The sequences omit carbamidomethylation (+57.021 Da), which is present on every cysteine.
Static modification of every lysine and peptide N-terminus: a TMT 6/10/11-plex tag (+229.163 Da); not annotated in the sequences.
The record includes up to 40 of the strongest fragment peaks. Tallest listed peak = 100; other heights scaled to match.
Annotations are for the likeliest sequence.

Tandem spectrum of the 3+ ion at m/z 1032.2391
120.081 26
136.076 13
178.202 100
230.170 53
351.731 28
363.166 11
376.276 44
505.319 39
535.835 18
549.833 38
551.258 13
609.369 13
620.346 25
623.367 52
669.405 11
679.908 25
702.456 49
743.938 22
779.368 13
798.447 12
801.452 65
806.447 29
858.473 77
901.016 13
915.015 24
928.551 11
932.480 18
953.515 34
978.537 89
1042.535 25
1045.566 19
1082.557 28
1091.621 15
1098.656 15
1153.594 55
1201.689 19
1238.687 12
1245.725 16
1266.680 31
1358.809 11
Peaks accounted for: y1 (376.28), y2 (505.32), y3 (620.35), y5 (806.45), y6 (953.52), y7 (1082.56), y8 (1153.59), y9 (1266.68), b2 (702.46), b2++ (351.73), b4 (928.55), b6 (1098.66), b6++ (549.83), b7 (1245.73), b7++ (623.37), b8 (1358.81), b8++ (679.91), b9++ (743.94), b10++ (801.45), b11++ (858.47), b12++ (915.02), immonium F (120.08), tag ion (230.17)
Peptide call: KDPEGLFLQDNIIAEFSVDEK (confidence 99%)
Chemical formula: C132[13C]12H227N28[15N]3O43
Theoretical neutral mass: 3093.6843 Da
Share of listed intensity explained: 66%
Bonds covered: 16 of 20
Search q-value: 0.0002
Source protein: Retinol-binding protein 4 (Rbp4, Q00724)
Location: 48-68
Protein's organism: Mus musculus
Neutral mass: 3093.695 Da
Stretches of unproven order: K1-D2, P3-E4, G5-L6, S17-V18

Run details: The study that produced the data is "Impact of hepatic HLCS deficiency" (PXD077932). The sample was obtained from Mus musculus. Recorded for this sample: run type: fraction series; material: liver; genotype: Hlcs floxed; time: 24 h fasted; tmt mix: eGFP-injected control and iCre-injected Hlcs liver knockout; fraction: 5. Digestion was done with trypsin. The measurements used Orbitrap Fusion Lumos as the mass spectrometer and HCD for fragmentation.